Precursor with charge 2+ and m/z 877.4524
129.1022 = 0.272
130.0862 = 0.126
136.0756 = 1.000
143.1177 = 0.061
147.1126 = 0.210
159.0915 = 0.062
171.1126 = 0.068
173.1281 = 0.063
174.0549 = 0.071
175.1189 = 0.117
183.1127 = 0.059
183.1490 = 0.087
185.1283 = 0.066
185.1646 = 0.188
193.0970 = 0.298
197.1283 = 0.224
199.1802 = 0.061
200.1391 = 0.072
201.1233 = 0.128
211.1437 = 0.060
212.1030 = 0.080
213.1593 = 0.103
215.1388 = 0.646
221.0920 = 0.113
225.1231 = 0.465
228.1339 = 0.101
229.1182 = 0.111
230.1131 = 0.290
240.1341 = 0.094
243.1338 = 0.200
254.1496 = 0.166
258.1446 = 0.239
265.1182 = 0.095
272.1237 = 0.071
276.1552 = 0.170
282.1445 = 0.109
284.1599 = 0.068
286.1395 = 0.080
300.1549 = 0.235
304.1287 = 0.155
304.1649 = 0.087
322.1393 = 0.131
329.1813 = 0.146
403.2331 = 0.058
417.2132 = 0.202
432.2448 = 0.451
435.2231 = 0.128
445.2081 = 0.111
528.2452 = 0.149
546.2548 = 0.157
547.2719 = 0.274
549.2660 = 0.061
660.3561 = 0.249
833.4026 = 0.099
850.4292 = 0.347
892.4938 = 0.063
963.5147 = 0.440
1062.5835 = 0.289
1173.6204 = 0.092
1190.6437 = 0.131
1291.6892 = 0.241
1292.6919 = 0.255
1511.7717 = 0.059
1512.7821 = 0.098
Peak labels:
147.1126	y1 +K
276.1552	y2 +E
432.2448	y4 +GV
547.2719	y5 +D
660.3561	y6 +L
850.4292	y7 +W[Trp->Kynurenin]
963.5147	y8 +L
1062.5835	y9 +V
1190.6437	y10 +Q
1291.6892	y11 +T
1511.7717	y13 +GY
243.1338	b2 +EL
300.1549	b3 +G
129.1022	y1-H2O
130.0862	y1-NH3
258.1446	y2-H2O
833.4026	y7-NH3
1173.6204	y10-NH3
225.1231	b2-H2O
282.1445	b3-H2O
445.2081	b4-H2O
546.2548	b5-H2O
215.1388	a2
143.1177	internal LG-CO
171.1126	internal LG
185.1646	internal VL-CO
193.0970	internal GY-CO
200.1391	internal QV-CO
201.1233	internal LD-CO
212.1030	internal TQ-H2O
213.1593	internal VL
221.0920	internal GY
228.1339	internal QV
229.1182	internal LD
230.1131	internal TQ
265.1182	internal YT
272.1237	internal DGV
286.1395	internal LDG
304.1287	internal GYT-H2O
304.1649	internal LW[Trp->Kynurenin]
322.1393	internal GYT
329.1813	internal TQV
403.2331	internal VLW[Trp->Kynurenin]
435.2231	internal LGYT
136.0756	Y immonium
159.0915	W immonium
1292.6919	y11 M+1
1512.7821	y13 M+1
Interpretation: ELGYTQVLW[Trp->Kynurenin]LDGVEK
Assignment confidence: fairly confident, 90%
Modifications: oxidation to kynurenine on W9
Share of listed intensity explained: 86%
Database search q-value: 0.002
From protein: Branched-chain-amino-acid aminotransferase (Cthe_0856, A3DDR1)
Residues: 213-227
Species: Acetivibrio thermocellus

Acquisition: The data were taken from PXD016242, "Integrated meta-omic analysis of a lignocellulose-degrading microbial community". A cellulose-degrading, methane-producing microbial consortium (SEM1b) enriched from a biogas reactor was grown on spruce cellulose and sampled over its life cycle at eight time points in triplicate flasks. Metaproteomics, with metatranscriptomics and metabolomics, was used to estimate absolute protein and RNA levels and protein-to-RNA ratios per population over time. Conditions of this sample: organism: SEM1b microbial consortium (Ruminiclostridium thermocellum, Coprothermobacter proteolyticus, Methanothermobacter thermautotrophicus and others); material: cells from culture; medium: spruce cellulose medium; time: 13 h. Digestion protease: trypsin. Fragmentation was carried out by HCD, with Q Exactive as the instrument.